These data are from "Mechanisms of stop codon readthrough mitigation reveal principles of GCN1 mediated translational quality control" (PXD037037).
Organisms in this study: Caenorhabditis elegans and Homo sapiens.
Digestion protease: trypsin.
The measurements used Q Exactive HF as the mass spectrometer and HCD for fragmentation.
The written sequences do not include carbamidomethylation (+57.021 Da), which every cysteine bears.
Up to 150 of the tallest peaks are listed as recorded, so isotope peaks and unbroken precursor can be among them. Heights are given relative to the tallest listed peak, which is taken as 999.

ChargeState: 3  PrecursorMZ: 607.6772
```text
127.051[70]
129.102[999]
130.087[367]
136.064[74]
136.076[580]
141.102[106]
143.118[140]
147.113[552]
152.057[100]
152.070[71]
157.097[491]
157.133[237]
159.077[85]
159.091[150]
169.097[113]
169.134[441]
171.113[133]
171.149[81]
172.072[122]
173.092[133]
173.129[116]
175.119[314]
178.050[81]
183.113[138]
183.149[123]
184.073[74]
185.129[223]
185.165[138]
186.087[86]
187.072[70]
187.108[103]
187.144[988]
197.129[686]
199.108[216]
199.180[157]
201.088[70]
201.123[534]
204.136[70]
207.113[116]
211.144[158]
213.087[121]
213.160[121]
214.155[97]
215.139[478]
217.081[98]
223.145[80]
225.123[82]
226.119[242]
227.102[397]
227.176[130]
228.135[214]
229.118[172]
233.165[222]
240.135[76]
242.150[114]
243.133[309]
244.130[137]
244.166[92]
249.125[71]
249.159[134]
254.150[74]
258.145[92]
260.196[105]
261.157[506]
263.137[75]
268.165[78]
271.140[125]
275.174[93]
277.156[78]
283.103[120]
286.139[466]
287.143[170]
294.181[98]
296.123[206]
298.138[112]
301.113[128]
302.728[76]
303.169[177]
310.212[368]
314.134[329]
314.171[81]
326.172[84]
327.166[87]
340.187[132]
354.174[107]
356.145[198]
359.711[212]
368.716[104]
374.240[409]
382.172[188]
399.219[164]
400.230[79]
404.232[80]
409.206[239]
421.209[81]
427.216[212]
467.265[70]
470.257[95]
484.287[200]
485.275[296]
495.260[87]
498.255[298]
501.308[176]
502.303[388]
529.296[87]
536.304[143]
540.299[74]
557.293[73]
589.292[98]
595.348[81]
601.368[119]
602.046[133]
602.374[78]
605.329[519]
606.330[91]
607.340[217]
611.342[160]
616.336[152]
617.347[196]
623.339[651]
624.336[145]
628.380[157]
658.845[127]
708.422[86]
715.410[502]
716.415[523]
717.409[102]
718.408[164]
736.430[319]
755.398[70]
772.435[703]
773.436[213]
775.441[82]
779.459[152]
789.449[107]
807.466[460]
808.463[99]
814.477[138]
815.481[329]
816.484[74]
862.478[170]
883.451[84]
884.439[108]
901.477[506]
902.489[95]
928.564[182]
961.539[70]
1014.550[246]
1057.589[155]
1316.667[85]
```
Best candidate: PVLPESLALEGNVQLNK (confident)
PTMs: none | Elemental formula: C81H137N21O26 | Error: +3.0 ppm | Bonds covered: 15 of 16 | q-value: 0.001 | Protein: Guanine nucleotide-binding protein-like 3 homolog (nst-1, Q21086) | Protein positions: 502-518 | Taxon: Caenorhabditis elegans
Matched peaks:
129.102 y_1-H2O
130.087 y_1-NH3
147.113 y_1
169.134 a_2
197.129 b_2
244.130 y_2-NH3
261.157 y_2
271.140 internal GNV
283.103 internal EGN-H2O
296.123 internal PES-H2O
301.113 internal EGN
310.212 b_3
314.134 internal PES
314.171 internal ALE
340.187 internal LPE
374.240 y_3
427.216 internal LPES
484.287 y_4-H2O
485.275 y_4-NH3
498.255 internal PESLA
502.303 y_4
536.304 b_5
595.348 a_6
601.368 y_5
602.374 y_5 iso1
605.329 b_6-H2O
606.330 b_6-H2O iso1
611.342 internal PESLAL
623.339 b_6
715.410 y_6
718.408 b_7-H2O
736.430 b_7
755.398 y_7-NH3
772.435 y_7
773.436 y_7 iso1
789.449 b_8-H2O
807.466 b_8
808.463 b_8 iso1
862.478 y_16++
883.451 y_8-H2O
884.439 y_8-NH3
901.477 y_8
1014.550 y_9